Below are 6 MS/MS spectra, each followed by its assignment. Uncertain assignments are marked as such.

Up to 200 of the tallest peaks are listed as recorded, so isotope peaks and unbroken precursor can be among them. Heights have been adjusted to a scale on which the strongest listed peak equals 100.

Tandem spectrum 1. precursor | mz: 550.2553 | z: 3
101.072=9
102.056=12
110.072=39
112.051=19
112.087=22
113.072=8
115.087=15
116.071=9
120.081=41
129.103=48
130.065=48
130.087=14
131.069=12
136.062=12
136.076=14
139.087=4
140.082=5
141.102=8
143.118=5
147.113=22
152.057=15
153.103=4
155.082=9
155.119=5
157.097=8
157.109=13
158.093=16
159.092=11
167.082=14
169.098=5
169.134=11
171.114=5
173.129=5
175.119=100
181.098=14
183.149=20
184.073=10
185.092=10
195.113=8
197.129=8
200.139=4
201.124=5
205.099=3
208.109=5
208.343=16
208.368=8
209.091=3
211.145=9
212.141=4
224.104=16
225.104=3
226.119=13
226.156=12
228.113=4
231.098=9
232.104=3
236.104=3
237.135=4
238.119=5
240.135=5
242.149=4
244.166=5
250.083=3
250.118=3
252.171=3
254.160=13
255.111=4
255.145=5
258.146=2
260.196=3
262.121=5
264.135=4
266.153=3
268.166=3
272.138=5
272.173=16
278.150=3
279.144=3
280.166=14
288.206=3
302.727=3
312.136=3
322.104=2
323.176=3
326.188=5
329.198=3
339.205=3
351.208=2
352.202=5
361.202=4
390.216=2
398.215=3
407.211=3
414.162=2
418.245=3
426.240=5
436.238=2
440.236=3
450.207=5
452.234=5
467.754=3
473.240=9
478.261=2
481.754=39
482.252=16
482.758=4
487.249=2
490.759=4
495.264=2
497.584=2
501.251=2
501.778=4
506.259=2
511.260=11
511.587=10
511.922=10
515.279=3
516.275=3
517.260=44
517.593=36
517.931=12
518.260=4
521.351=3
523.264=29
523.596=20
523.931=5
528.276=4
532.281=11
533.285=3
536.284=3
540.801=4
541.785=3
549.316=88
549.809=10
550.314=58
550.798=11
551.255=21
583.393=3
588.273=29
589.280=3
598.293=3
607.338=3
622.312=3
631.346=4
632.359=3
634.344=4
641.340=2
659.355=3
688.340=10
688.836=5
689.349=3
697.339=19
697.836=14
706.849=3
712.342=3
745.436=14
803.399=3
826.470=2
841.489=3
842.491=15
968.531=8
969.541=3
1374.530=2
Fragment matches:
175.119,y1 +R
588.273,y5
254.160,b2 +RP
398.215,b4 +SG
495.264,b5 +P
326.188,b6^2 +R
440.236,b8^2 +PM
157.109,y1-H2O
158.093,y1-NH3
272.138,y2-H2O
450.207,y8-H3PO4^2
697.339,y13-H3PO4^2
237.135,b2-NH3
634.344,b6-NH3
481.754,b9-H3PO4^2
517.260,parent-H3PO4^3
414.162,PSND internal
482.252,PRPM internal
112.087,immonium R-NH3
517.593,parent-H3PO4^3+i
517.931,parent-H3PO4^3+2i
589.280,y5+i
697.836,y13-H3PO4^2+i
Sequences that fit:
1. RPSGPRPMT[Phospho]PSNDR as its M+1 isotope | 0.70
Precursor neutral mass: 1647.744 Da (M+1 peak)

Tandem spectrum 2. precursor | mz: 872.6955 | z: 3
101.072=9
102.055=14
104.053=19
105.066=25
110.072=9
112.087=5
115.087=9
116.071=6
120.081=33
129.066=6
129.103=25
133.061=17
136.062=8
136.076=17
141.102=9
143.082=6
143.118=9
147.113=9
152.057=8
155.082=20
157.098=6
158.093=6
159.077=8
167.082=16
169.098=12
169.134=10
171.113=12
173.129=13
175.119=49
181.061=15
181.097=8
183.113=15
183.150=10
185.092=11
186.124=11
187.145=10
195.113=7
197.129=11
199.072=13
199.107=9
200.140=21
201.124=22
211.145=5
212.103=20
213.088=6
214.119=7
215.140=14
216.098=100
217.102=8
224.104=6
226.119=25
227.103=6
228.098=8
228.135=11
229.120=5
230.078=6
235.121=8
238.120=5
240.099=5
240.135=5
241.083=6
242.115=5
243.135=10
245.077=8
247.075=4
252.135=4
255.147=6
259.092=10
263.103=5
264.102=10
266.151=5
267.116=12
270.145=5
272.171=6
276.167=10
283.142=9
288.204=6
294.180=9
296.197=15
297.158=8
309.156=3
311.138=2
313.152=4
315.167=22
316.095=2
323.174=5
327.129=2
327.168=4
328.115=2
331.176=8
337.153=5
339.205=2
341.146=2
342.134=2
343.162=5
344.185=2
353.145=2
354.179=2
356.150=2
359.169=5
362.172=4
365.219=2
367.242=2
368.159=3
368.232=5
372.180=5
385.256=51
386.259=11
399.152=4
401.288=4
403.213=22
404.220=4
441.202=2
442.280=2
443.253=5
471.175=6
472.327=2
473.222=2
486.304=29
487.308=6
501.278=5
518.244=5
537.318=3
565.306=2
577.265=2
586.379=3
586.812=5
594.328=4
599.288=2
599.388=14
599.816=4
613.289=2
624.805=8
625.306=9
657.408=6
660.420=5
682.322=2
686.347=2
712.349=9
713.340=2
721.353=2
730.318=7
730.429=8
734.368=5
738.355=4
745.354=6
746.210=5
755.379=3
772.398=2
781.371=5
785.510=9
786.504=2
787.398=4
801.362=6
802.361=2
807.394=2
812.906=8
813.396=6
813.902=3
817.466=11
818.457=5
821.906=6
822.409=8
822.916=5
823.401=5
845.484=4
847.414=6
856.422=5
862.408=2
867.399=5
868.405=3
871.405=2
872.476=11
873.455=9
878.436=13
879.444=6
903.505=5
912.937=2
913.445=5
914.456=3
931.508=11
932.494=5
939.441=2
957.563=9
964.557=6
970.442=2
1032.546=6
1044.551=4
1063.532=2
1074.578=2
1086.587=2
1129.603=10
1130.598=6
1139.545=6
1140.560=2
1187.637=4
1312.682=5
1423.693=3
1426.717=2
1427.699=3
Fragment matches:
175.119,y1 +R
288.204,y2 +L
401.288,y3 +L
472.327,y4 +A
586.379,y5 +N
657.408,y6 +A
785.510,y7 +K
957.563,y9 +GD
1086.587,y10 +E
1187.637,y11 +T
594.328,y11^2
216.098,b2 +SQ
315.167,b3 +V
577.265,b5 +FD
158.093,y1-NH3
686.347,y13-H2O^2
821.906,y16-H3PO4^2
199.072,b2-NH3
297.158,b3-H2O
362.172,VFD internal
101.072,immonium Q
102.055,immonium E
104.053,immonium M
112.087,immonium R-NH3
120.081,immonium F
217.102,b2+i
822.409,y16-H3PO4^2+i
822.916,y16-H3PO4^2+2i
Sequences that fit:
1. SQVFDMS[Phospho]PS[Phospho]SSDTEGDKANALLR as its M+1 isotope | 0.25
2. SQVFDMS[Phospho]PSSS[Phospho]DTEGDKANALLR as its M+1 isotope | 0.25
3. SQVFDMS[Phospho]PSS[Phospho]SDTEGDKANALLR as its M+1 isotope | 0.20
4. SQVFDMS[Phospho]PSSSDT[Phospho]EGDKANALLR as its M+1 isotope | 0.15
Species: Neurospora crassa
Precursor neutral mass: 2615.065 Da (M+1 peak)

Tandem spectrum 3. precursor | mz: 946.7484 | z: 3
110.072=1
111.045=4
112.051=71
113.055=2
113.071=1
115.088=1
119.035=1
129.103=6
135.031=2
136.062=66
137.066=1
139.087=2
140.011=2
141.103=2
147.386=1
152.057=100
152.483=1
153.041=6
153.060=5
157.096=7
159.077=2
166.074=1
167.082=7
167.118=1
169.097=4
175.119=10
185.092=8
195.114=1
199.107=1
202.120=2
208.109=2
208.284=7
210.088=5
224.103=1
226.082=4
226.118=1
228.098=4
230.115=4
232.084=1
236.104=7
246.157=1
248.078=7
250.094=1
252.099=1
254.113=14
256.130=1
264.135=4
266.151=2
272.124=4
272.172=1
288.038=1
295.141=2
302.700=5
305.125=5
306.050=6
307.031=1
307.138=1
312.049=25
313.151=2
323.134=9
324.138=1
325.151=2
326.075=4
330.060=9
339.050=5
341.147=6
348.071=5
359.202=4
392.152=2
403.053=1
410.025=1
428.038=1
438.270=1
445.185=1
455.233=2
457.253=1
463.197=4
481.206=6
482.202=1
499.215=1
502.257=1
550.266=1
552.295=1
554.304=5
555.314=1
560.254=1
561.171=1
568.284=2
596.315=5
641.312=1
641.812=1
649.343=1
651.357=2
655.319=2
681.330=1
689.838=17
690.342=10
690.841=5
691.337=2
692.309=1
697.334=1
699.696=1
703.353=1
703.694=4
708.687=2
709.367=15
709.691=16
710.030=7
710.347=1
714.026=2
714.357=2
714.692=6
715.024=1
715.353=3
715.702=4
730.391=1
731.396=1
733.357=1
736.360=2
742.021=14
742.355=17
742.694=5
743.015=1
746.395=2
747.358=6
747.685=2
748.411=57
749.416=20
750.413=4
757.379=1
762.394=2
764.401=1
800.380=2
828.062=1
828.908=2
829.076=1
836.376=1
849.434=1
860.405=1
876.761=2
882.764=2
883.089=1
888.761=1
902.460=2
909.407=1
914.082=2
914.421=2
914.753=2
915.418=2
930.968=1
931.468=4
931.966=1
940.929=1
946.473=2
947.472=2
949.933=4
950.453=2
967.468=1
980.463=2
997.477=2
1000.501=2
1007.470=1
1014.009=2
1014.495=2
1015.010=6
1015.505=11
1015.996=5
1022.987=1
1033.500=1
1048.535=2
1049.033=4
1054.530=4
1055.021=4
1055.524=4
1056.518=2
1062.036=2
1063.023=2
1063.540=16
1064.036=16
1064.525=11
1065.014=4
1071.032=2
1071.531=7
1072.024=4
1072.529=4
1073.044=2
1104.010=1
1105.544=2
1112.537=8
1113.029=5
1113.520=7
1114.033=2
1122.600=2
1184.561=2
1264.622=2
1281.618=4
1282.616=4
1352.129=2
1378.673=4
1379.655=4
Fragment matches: none made
Sequences that fit: unknown
Precursor neutral mass: 2837.223 Da

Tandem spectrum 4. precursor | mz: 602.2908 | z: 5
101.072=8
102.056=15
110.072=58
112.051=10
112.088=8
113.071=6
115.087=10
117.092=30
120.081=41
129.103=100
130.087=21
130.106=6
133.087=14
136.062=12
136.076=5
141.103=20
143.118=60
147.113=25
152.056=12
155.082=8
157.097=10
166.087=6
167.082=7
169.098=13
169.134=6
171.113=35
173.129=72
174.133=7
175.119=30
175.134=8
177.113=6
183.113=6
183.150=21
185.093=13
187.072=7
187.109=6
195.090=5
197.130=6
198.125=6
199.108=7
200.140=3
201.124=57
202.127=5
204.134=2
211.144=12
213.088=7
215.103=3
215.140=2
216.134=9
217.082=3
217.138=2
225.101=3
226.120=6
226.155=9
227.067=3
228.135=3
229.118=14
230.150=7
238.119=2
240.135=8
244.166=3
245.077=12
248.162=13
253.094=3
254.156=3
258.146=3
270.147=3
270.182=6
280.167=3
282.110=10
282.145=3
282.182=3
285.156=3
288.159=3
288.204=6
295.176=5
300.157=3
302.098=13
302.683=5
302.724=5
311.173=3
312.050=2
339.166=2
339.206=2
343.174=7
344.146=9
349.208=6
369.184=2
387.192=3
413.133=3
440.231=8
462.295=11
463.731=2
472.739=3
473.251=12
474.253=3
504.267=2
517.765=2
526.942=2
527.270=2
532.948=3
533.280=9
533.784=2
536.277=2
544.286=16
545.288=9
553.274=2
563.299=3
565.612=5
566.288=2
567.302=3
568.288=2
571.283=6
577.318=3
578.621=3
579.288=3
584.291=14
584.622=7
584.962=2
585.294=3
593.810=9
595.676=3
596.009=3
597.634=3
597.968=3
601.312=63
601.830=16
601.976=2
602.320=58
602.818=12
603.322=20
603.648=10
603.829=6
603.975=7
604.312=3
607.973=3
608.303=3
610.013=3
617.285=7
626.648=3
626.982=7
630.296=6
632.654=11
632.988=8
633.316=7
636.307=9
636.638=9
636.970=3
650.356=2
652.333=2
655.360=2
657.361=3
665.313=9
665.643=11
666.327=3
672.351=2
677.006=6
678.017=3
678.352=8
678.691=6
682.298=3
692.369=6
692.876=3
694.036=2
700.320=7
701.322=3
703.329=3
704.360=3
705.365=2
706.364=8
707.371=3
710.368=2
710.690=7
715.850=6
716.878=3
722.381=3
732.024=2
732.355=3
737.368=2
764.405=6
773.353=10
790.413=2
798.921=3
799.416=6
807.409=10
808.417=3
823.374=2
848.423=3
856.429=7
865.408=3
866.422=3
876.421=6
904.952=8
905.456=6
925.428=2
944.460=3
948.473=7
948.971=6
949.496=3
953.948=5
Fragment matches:
147.113,y1 +K
248.162,y2 +T
349.208,y3 +T
462.295,y4 +L
577.318,y5 +D
706.364,y6 +E
807.409,y7 +T
944.460,y8 +H
472.739,y8^2
764.405,y13^2
565.612,y14^3 +S[Phospho]
953.948,y16^2 +PD
636.307,y16^3
665.313,y17^3 +S
732.024,y19^3 +SL
171.113,b2 +AV
270.182,b3 +V
700.320,b7
129.103,y1-H2O
130.087,y1-NH3
230.150,y2-H2O
463.731,y8-H2O^2
798.921,y14-H3PO4^2
856.429,y15-H3PO4^2
904.952,y16-H3PO4^2
948.473,y17-H3PO4^2
682.298,b7-H2O
143.118,a2
240.135,GIS-H2O internal
258.146,GIS internal
270.147,SLS-H2O internal
282.145,EGI-H2O internal
288.159,SLS internal
300.157,EGI internal
302.098,DEG internal
344.146,VED internal
102.056,immonium E
110.072,immonium H
130.106,y1-H2O+i
636.638,y16^3+i
636.970,y16^3+2i
665.643,y17^3+i
701.322,b7+i
707.371,y6+i
732.355,y19^3+i
799.416,y14-H3PO4^2+i
808.417,y7+i
905.456,y16-H3PO4^2+i
948.971,y17-H3PO4^2+i
Sequences that fit:
1. AVVEDEGISLSPDS[Phospho]PKKTEHTEDLTTK as its M+1 isotope | 0.95
Elemental formula: C124H205N32O52P
Theoretical neutral mass: 3005.4118 Da
Intensity explained: 32%
Bonds covered: 16 of 26
Species: Neurospora crassa
Precursor neutral mass: 3006.418 Da (M+1 peak)
Order not shown by the fragments: A1-V2, E4-G7, S9-L10, P12-D13, P15-E19

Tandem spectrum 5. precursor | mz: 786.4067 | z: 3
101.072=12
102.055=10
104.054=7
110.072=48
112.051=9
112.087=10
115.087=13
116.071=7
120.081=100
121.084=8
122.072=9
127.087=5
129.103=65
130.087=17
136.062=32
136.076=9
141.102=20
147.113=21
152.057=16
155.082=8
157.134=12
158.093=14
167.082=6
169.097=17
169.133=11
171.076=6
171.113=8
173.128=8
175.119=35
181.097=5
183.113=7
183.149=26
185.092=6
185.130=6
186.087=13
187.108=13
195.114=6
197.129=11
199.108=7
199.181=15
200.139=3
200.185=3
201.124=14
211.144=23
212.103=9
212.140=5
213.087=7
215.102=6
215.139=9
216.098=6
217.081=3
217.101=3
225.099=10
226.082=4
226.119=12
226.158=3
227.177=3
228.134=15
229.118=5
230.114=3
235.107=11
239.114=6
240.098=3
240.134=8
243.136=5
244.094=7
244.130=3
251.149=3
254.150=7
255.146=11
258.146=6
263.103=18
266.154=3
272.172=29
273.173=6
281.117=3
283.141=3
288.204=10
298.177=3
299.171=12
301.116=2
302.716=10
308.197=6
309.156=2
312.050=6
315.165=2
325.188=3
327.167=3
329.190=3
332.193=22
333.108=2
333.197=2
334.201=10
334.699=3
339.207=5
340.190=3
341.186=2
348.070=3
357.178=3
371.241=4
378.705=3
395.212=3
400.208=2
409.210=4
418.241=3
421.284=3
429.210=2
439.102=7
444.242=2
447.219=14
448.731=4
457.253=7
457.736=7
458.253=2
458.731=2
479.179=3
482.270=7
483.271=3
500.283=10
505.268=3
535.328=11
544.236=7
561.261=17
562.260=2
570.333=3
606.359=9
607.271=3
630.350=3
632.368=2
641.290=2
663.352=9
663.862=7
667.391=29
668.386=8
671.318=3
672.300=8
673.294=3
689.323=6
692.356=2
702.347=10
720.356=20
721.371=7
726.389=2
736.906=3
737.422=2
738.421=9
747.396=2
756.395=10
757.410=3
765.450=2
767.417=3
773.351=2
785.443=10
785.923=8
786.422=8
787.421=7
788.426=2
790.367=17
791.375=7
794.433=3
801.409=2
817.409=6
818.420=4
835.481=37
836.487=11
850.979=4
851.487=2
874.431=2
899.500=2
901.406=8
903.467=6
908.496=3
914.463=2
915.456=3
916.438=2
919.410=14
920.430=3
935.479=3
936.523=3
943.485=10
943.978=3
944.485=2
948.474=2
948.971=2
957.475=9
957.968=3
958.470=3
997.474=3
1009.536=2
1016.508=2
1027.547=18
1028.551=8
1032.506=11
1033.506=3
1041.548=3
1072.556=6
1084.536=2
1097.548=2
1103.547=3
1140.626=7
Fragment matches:
147.113,y1 +K
332.193,y3 +GQ
447.219,y4 +N[Deamidated]
561.261,y5 +N
689.323,y6 +Q
790.367,y7 +T
919.410,y8 +E
1032.506,y9 +L
263.103,b2 +FD
479.179,b4 +TD
607.271,b5 +K
720.356,b6 +L
817.409,b7 +P
409.210,b7^2
914.463,b8 +P
457.736,b8^2
1027.547,b9 +I
1140.626,b10 +L
663.352,b12^2 +NA
129.103,y1-H2O
130.087,y1-NH3
258.146,y2-NH3
315.165,y3-NH3
429.210,y4-H2O
544.236,y5-NH3
672.300,y6-NH3
773.351,y7-NH3
901.406,y8-H2O
702.347,b6-H2O
400.208,b7-H2O^2
448.731,b8-H2O^2
1009.536,b9-H2O
505.268,b9-H2O^2
1097.548,b20-NH3^2
235.107,a2
299.171,LNA internal
301.116,N[Deamidated]GQ internal
308.197,LPP internal
421.284,LPPI internal
535.328,PPILN internal
606.359,PPILNA internal
101.072,immonium Q
102.055,immonium E
120.081,immonium F
121.084,immonium F+i
333.197,y3+i
562.260,y5+i
791.375,y7+i
1028.551,b9+i
1033.506,y9+i
Sequences that fit:
1. FDTDKLPPILNALETQNN[Deamidated]GQK | 0.95
Elemental formula: C103H165N27O36
Theoretical neutral mass: 2356.1911 Da
Intensity explained: 34%
Bonds covered: 16 of 20
Species: Neurospora crassa
Precursor neutral mass: 2356.198 Da
Order not shown by the fragments: F1-D2, T3-D4, N11-A12, G19-Q20

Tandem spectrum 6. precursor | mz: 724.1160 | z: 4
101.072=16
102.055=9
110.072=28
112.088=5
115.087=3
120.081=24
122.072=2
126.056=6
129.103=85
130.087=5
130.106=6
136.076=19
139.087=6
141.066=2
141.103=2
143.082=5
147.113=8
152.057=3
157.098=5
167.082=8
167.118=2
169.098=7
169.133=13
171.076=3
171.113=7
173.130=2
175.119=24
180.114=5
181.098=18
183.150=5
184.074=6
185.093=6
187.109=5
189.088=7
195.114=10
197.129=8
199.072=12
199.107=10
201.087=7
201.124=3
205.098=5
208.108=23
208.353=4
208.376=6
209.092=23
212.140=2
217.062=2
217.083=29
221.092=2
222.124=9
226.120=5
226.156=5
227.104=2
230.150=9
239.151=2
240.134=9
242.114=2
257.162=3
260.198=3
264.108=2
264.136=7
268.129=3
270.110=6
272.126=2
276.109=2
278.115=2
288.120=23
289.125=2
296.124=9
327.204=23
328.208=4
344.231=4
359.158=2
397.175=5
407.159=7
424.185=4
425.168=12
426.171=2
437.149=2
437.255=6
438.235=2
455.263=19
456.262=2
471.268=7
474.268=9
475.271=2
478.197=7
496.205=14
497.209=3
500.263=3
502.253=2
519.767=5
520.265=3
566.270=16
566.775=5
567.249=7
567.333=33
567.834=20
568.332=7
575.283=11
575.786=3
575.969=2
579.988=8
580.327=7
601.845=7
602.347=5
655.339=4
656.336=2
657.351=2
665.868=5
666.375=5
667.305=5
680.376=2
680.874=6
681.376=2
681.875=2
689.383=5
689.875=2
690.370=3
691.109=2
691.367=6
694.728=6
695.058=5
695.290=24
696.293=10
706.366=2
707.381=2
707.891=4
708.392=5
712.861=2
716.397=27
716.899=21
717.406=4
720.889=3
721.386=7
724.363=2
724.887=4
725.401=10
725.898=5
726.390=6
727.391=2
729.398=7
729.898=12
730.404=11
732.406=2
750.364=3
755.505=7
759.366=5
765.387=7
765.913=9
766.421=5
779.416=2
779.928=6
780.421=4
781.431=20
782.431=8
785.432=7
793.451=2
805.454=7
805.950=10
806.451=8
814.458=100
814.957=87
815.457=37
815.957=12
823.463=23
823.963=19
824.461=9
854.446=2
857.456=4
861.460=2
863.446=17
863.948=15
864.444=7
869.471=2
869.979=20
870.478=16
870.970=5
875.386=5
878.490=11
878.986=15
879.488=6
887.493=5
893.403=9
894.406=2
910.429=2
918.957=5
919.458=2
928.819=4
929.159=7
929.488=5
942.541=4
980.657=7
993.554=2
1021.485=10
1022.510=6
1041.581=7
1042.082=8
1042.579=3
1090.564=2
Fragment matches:
175.119,y1 +R
500.263,y4 +SHT
781.431,y7 +PAL
567.333,y10^2 +PVR
765.387,y13^2 +TQS[Phospho]
863.446,y15^2 +PV
575.969,y15^3
1090.564,y19^2
226.120,b2 +QP
666.375,y6-H2O
601.845,y11-H3PO4^2
665.868,y12-H3PO4^2
716.397,y13-H3PO4^2
814.458,y15-H3PO4^2
854.446,y15-H2O^2
878.490,y16-H3PO4^2
918.957,y16-NH3^2
942.541,y17-H3PO4^2
1041.581,y19-H3PO4^2
208.108,b2-H2O
209.092,b2-NH3
296.124,b3-NH3
424.185,b4-H2O
425.168,b4-NH3
496.205,b5-NH3
567.249,b6-NH3
893.403,b9-H2O
1021.485,b10-H2O
575.283,b11-H2O^2
101.072,a1
270.110,SEA-H2O internal
272.126,EAA internal
288.120,SEA internal
327.204,PTK internal
359.158,SEAA internal
455.263,PTKQ internal
102.055,immonium E
110.072,immonium H
112.088,immonium R-NH3
289.125,SEA internal+i
328.208,PTK internal+i
426.171,b4-NH3+i
456.262,PTKQ internal+i
497.209,b5-NH3+i
567.834,y10^2+i
568.332,y10^2+2i
575.786,b11-H2O^2+i
602.347,y11-H3PO4^2+i
716.899,y13-H3PO4^2+i
717.406,y13-H3PO4^2+2i
782.431,y7+i
814.957,y15-H3PO4^2+i
815.457,y15-H3PO4^2+2i
815.957,y15-H3PO4^2+3i
863.948,y15^2+i
864.444,y15^2+2i
878.986,y16-H3PO4^2+i
879.488,y16-H3PO4^2+2i
894.406,b9-H2O+i
919.458,y16-NH3^2+i
1042.082,y19-H3PO4^2+i
1042.579,y19-H3PO4^2+2i
Sequences that fit:
1. QPSEAAEPTKQPVTQS[Phospho]PVRPALSHTR as its M+1 isotope | 0.90
Elemental formula: C120H199N38O43P
Theoretical neutral mass: 2891.4291 Da
Intensity explained: 47%
Bonds covered: 8 of 25
Species: Neurospora crassa
Precursor neutral mass: 2892.435 Da (M+1 peak)
Order not shown by the fragments: Q1-P2, S3-E7, P8-Q11, P12-V13, T14-S16, P17-R19, P20-L22, S23-T25

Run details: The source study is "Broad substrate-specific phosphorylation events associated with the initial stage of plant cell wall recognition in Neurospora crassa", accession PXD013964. The material is from Neurospora crassa. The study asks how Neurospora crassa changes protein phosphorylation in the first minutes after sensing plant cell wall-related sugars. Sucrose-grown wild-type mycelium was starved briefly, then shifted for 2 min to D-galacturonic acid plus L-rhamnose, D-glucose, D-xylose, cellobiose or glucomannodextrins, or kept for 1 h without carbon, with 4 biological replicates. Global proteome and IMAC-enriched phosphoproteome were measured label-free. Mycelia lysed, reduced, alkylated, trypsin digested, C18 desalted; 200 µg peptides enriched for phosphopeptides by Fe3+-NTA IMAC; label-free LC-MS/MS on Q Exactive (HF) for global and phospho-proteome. For digestion, trypsin was used.